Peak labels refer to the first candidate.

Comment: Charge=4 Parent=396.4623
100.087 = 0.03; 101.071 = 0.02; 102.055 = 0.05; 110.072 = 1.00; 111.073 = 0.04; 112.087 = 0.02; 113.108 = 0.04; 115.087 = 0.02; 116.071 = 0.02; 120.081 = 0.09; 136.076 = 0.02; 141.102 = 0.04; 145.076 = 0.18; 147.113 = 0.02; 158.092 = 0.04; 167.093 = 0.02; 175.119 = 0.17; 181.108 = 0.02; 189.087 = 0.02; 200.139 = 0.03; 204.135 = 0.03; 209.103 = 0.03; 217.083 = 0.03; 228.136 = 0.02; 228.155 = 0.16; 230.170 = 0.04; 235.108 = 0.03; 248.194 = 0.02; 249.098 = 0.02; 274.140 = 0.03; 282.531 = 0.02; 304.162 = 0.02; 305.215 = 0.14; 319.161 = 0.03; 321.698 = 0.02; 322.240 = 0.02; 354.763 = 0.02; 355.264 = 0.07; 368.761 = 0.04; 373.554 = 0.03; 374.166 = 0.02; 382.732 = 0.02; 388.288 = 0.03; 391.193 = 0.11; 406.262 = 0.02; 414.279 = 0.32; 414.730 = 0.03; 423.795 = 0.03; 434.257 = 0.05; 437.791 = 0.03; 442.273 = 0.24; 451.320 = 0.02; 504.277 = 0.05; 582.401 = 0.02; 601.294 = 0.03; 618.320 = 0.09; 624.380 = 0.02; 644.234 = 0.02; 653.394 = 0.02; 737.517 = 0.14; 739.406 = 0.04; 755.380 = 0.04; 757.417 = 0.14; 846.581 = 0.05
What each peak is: 102.055: imm. E, 110.072: imm. H, 112.087: imm. R-17, 158.092: y1-17, 175.119: y1, 181.108: AH-28 internal, 189.087: SE-28 internal, 200.139: NI-28 internal, 209.103: AH internal, 217.083: SE internal, 228.136: NI internal, 304.162: y2, 305.215: intact tag, 321.698: b3^2+, 374.166: y3-17, 391.193: y3, 414.279: a1, 414.730: b5^2+, 442.273: b1, 504.277: y4, 601.294: y5-17, 618.320: y5, 624.380: b3-18, 739.406: b4-18, 755.380: y6, 757.417: b4
Candidate: (tmtpro)-HLSDAHNISER, 0.99
Modifications: a TMTpro tag on the N-terminus
Formula: C60[13C]7H108N20[15N]2O22
Theoretical neutral mass: 1581.8184 Da
Mass error: +1.1 ppm
Share of listed intensity explained: 64%
Bond coverage: 9 of 10
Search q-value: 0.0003
Protein match: Zinc finger protein 131 (ZNF131, P52739)
Organism: Homo sapiens
Measured neutral mass: 1581.820 Da
Residues whose order the peaks leave open: L2-S3

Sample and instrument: This sample is of Homo sapiens origin. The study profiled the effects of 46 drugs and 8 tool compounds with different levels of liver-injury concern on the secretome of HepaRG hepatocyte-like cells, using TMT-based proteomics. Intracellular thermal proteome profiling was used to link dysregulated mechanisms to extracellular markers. Conditions of this sample: strain: HepaRG. Proteins were proteolysed with trypsin.